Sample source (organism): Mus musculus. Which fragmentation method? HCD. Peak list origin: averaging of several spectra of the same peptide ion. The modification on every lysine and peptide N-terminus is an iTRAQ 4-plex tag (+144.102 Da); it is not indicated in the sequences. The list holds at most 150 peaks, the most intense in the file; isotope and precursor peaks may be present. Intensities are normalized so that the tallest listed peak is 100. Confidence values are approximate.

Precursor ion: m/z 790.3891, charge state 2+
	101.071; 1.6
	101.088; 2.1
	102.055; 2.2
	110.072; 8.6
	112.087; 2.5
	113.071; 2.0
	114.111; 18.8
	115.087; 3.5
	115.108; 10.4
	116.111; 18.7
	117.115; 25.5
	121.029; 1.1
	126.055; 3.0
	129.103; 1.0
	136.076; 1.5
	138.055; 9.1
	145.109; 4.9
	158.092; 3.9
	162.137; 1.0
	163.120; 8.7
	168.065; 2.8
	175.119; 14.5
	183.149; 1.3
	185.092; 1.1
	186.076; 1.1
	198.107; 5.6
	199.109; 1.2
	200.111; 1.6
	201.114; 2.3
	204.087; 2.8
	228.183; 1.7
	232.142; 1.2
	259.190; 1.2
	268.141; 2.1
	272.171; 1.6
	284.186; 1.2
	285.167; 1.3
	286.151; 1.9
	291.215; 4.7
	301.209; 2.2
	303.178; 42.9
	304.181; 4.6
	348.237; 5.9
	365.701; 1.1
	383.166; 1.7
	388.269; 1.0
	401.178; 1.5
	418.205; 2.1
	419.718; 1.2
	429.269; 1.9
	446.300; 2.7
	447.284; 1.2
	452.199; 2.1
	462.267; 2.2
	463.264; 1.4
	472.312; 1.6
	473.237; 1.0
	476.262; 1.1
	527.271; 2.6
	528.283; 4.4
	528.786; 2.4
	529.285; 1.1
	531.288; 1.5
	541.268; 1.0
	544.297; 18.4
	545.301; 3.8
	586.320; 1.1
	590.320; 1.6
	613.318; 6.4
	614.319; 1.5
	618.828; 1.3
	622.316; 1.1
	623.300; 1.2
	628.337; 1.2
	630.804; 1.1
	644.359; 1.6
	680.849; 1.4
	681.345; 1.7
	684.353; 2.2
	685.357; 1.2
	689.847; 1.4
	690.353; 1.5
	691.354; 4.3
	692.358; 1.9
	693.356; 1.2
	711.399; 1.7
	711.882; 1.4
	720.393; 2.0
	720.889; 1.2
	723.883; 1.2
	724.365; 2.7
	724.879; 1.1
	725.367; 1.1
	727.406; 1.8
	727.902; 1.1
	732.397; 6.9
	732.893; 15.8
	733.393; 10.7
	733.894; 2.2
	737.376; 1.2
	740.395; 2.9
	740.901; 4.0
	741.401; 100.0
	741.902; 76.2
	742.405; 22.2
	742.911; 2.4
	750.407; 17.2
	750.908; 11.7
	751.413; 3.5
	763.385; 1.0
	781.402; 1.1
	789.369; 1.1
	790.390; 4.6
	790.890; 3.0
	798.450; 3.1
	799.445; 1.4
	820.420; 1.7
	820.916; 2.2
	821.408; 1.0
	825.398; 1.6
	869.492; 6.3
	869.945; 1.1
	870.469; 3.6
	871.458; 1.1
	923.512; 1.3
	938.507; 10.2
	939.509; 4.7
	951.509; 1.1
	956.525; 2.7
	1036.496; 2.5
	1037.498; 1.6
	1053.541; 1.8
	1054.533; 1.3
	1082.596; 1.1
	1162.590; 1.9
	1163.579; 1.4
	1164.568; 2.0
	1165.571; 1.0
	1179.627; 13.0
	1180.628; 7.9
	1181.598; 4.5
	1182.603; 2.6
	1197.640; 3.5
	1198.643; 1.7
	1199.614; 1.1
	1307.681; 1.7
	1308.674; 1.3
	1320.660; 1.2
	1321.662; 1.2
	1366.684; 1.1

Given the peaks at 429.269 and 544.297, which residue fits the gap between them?
For a gap of 115.028, the match is aspartate (D), with residue mass 115.027.

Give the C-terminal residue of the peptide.
R, arginine.

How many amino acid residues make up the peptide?
The peptide has 13 residues.

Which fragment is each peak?
303.178: y3; 117.115: reporter; 114.111: reporter; 116.111: reporter; 544.297: b3; 175.119: y1; 1179.627: b10-98; 115.108: reporter; 938.507: y10-98; 1180.628: b10-98+i; 613.318: b4-98; 869.492: y9; 145.109: intact tag; 939.509: y10-98+i; 790.390: prec(2+); 304.181: y3+i; 1181.598: y12-98; 158.092: y1-17; 545.301: b3+i; 798.450: y8; 790.890: prec(2+)+i; 527.271: b3-17; 1182.603: y12-98+i; 112.087: imm(R-17); 1036.496: y10; 301.209: b1; 684.353: b5-98; 418.205: y4; 1164.568: b9+2i; 286.151: y3-17; 429.269: b2; 1162.590: b9; 1053.541: y11-98; 1307.681: b12-98; 1037.498: y10+i; 590.320: b10-98(2+); 101.071: imm(Q); 644.359: y6; 401.178: y4-17; 531.288: y5; 614.319: b4-98+i; 1163.579: b9+i; 799.445: y8+i; 618.828: b11-98(2+); 1308.674: b12-98+i; 285.167: y3-18; 1054.533: y11-98+i; 685.357: b5-98+i; 419.718: b7-98(2+); 630.804: b10-17(2+); 781.402: prec-18(2+); 951.509: b8-98; 476.262: b8-98(2+); 1165.571: b9+3i

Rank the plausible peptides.
RQDS(ph)AGPILDGAR
Estimated probability: 99%

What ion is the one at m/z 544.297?
The peak at m/z 544.297 is the ion b3, which here means the first 3 residues (RQD), charge 1+.